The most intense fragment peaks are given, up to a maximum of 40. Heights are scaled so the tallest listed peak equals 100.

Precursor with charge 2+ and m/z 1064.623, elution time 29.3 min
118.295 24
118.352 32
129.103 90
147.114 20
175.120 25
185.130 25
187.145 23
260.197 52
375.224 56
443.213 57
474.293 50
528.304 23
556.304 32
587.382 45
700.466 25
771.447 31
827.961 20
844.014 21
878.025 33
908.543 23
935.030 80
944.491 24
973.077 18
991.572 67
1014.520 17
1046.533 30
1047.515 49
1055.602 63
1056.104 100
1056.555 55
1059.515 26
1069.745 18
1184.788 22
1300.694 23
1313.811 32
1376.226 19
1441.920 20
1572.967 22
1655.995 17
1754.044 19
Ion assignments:
mz,ion
1056.104,prec-NH3^2+
129.103,y1-H2O
935.030,b16^2+
991.572,b17^2+
1055.602,prec-H2O^2+
443.213,b4
375.224,y3
260.197,y2
474.293,y4
587.382,y5
556.304,b5
1313.811,y11
771.447,b13^2+
1059.515,b9
700.466,y6
185.130,b2
944.491,b8
528.304,a5
1300.694,b11
1184.788,y10
1572.967,y13
147.114,y1
1441.920,y12
1754.044,b15
1069.745,y9
Candidate sequences:
#1 LAEEIMKEDKIKIIVDLK - 99%
Chemical formula: C96H170N22O29S; Calculated monoisotopic mass: 2127.2225 Da; Intensity explained: 72%; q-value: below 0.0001; Protein: Glutamate N-acetyltransferase (argJ, P62065); Observed mass: 2127.231 Da

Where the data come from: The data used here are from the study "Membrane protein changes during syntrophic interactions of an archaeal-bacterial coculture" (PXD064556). The study's record names Nitratidesulfovibrio vulgaris str. Hildenborough and Methanococcus maripaludis S2. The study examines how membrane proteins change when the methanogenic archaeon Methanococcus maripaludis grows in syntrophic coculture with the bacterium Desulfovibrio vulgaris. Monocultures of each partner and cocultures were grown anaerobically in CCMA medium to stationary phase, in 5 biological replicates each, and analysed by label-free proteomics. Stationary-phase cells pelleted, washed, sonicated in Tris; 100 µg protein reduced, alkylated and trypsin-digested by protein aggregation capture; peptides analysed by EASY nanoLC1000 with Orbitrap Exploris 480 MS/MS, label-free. Experimental condition: treatment: monoculture; material: whole cells; medium: CCMA medium, anaerobic, 37 °C; time: stationary phase. Digestion protease: trypsin. Recorded with HCD fragmentation (instrument: Orbitrap Exploris 480).